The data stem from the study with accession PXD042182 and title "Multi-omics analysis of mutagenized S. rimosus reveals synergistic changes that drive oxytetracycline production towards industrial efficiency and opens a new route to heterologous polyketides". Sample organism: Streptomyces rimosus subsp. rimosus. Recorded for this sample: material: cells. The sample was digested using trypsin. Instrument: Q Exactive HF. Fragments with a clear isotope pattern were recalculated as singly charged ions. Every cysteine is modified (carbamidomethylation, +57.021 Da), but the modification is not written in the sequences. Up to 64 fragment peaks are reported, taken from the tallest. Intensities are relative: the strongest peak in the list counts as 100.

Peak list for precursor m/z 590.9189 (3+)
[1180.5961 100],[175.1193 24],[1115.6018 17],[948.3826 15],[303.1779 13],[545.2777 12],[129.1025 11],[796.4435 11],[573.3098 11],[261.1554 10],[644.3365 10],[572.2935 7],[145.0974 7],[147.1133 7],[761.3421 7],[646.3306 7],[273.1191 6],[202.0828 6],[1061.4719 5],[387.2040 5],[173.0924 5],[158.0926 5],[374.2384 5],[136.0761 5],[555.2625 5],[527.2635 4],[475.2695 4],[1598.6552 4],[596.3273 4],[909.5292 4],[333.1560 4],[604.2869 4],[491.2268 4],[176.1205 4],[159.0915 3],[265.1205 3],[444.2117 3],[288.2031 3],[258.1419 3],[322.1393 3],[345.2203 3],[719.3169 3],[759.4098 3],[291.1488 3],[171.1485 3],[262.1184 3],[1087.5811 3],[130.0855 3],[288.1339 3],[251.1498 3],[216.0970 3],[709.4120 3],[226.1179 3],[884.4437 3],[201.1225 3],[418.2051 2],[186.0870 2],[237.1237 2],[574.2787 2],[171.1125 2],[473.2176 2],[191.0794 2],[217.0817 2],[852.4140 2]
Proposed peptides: {"ATNGDNHLGGDDWDQR": "99%"}
PTMs: none; Elemental formula: C71H103N25O29; Theoretical neutral mass: 1769.7354 Da; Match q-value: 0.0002; Protein's organism: Streptomyces rimosus; Neutral mass: 1769.735 Da; Residues whose order the peaks leave open: A1-T2, N3-H7, G9-D11
Explained peaks: 175.12 is y1, 948.38 is y8, 303.18 is y2, 145.10 is a2, 273.12 is internal-TNG, 1061.47 is y9, 173.09 is b2, 158.09 is y1-NH3, 1598.66 is y14, 604.29 is y4, 176.12 is y1 13C, 159.09 is immonium W, 719.32 is y5, 418.21 is y3